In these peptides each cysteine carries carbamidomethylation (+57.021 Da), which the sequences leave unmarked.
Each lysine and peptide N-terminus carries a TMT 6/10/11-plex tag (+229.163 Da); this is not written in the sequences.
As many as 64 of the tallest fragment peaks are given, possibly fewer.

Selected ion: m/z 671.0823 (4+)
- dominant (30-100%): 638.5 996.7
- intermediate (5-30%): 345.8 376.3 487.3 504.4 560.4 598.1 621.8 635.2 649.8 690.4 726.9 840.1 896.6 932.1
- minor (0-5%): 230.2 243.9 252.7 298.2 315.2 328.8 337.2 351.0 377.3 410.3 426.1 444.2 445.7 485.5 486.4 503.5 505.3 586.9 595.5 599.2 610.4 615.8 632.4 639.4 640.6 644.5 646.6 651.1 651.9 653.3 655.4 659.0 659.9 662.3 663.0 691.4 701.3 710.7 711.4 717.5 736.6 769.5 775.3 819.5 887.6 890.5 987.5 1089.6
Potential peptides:
- YGAQCTSAHSQEELAEWQK - 0.99
Theoretical neutral mass: 2680.2957 Da
Cleavages seen: 7 of 18
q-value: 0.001
From protein: Probable helicase with zinc finger domain (HELZ, P42694)
Location: 195-213
Organism: Homo sapiens
Precursor neutral mass: 2680.300 Da
Residues whose order the peaks leave open: Y1-E12
Interpreted peaks: 345.8 y3^2; 376.3 y1; 377.3 y1 isotope; 410.3 y4^2; 487.3 y2-NH3; 504.4 y2; 505.3 y2 isotope; 690.4 y3; 691.4 y3 isotope; 775.3 b12^2; 819.5 y4; 840.1 b13^2; 896.6 b14^2; 932.1 b15^2; 996.7 b16^2; 1089.6 b17^2

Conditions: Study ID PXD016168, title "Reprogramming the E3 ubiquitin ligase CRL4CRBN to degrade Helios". Source organism: Homo sapiens. Sample details: run type: fraction series; strain: Jurkat; material: cells; health: T-cell acute lymphoblastic leukemia cell line; time: 4 hours; tmt channels: vehicle (DMSO) x3, ALV1 1 µM, ALV2 1 µM; fraction: 5. The protease here was trypsin. For these measurements the instrument was Orbitrap Fusion Lumos and fragmentation was done by CID. MS2 resolution: low (0.5 m/z tolerance).